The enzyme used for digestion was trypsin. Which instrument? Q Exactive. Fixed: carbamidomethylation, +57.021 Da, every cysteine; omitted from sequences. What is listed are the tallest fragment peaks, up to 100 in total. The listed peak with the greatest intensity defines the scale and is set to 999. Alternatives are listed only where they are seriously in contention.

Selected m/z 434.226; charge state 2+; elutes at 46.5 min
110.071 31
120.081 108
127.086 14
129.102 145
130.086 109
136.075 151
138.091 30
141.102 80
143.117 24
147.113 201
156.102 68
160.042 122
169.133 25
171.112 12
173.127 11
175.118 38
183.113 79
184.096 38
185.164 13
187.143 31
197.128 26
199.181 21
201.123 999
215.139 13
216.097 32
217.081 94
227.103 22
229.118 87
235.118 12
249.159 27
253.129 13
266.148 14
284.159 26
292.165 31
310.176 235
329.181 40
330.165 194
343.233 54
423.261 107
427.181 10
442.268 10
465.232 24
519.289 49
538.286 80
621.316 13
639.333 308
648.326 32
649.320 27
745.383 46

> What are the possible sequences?
DLTDLYK - fairly confident, 95%

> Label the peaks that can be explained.
147.113: y1+ | 310.176: y2+ | 423.261: y3+ | 538.286: y4+ | 639.333: y5+ | 229.118: b2+ | 330.165: b3+ | 129.102: y1-H2O+ | 130.086: y1-NH3+ | 292.165: y2-H2O+ | 427.181: b4-H2O+ | 201.123: a2+ | 187.143: internal LT-CO | 197.128: internal LT-H2O | 215.139: internal LT | 217.081: internal TD | 136.075: immonium Y

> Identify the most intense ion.
At m/z 201.123 the ion is a2+, which denotes the first 2 residues (DL), charge 1+, minus CO.

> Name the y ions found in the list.
y1, y2, y3, y4 and y5.

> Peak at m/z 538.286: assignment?
The peak at m/z 538.286 comes from y4+, that is, the last 4 residues (DLYK), charge 1+.